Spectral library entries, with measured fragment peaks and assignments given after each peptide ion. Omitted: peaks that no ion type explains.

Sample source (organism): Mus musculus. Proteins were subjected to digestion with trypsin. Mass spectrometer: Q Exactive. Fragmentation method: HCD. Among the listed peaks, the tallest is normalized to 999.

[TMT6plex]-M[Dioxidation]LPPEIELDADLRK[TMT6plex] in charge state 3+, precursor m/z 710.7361
102.056,25 <immonium E>
195.113,25 <int. PP>
199.108,23 <int. PE-CO>
227.103,56 <int. PE>
230.171,621 <cleaved tag>
258.179,23 <y2-NH3(2+)>
270.193,39 <int. LR>
314.721,37 <y3-NH3(2+)>
323.235,999 <y3(2+)>
324.156,70 <int. PPE>
365.206,87 <a1>
376.276,245 <y1>
393.201,491 <b1>
416.267,149 <y5(2+)>
437.240,34 <int. LPPE>
478.291,186 <a2>
506.286,333 <b2>
515.351,47 <y2-NH3>
530.323,77 <y7(2+)>
566.282,40 <int. PPEIE>
603.338,48 <b3>
628.436,53 <y3-NH3>
645.462,162 <y3>
651.385,43 <y9(2+)>
743.461,27 <y4-NH3>
764.434,59 <y11(2+)>
812.960,150 <y12(2+)>
829.434,152 <b5>
831.526,49 <y5>
869.499,21 <y13(2+)>
942.518,41 <b6>
946.553,21 <y6>
1059.638,20 <y7>
1071.560,38 <b7>
1299.676,27 <b9>
1485.730,29 <b11>
1527.852,26 <y11>
Confidence: highly likely

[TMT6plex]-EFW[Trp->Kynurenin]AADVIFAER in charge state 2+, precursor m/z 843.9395
112.087,62 <immonium R-NH3>
120.081,343 <immonium F>
157.109,39 <y1-H2O>
158.093,167 <y1-NH3>
175.119,662 <y1>
185.165,41 <int. VI-CO>
191.118,57 <int. FA-CO>
201.087,66 <int. AE>
213.160,49 <int. VI>
219.113,59 <int. FA>
230.170,999 <cleaved tag>
258.108,42 <int. AAD>
287.135,81 <y2-NH3>
304.162,44 <y2>
331.218,470 <a1>
358.173,57 <y3-NH3>
359.213,656 <b1>
375.198,86 <y3>
478.287,113 <a2>
505.240,95 <y4-NH3>
506.281,197 <b2>
522.268,122 <y4>
635.351,61 <y5>
696.356,281 <b3>
734.420,496 <y6>
767.394,132 <b4>
838.431,84 <b5>
849.448,48 <y7>
920.483,80 <y8>
935.446,36 <b6-H2O>
953.457,537 <b6>
991.523,107 <y9>
1052.526,179 <b7>
1164.570,80 <y10-NH3>
1181.601,38 <y10>
1328.664,70 <y11>
1329.666,97 <y11 isotope>
Confidence: highly likely

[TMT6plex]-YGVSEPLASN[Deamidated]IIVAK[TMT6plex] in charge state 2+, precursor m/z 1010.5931
136.076,35 <immonium Y>
183.149,60 <int. PL-CO>
211.144,40 <int. PL>
230.171,999 <cleaved tag>
365.239,105 <a1>
376.276,380 <y1>
393.234,147 <b1>
422.260,27 <a2>
447.313,306 <y2>
450.256,243 <b2>
484.241,59 <int. PLASN[Deamidated]>
521.330,175 <a3>
546.383,160 <y3>
549.325,190 <b3>
608.360,42 <a4>
618.345,37 <b4-H2O>
636.356,167 <b4>
659.465,55 <y4>
737.404,100 <a5>
747.387,43 <b5-H2O>
765.400,214 <b5>
772.550,71 <y5>
974.607,34 <y7>
975.532,25 <b7>
976.534,28 <b7 isotope>
1046.571,29 <b8>
1248.633,76 <b10>
1255.787,56 <y10>
1361.711,30 <b11>
Confidence: almost certain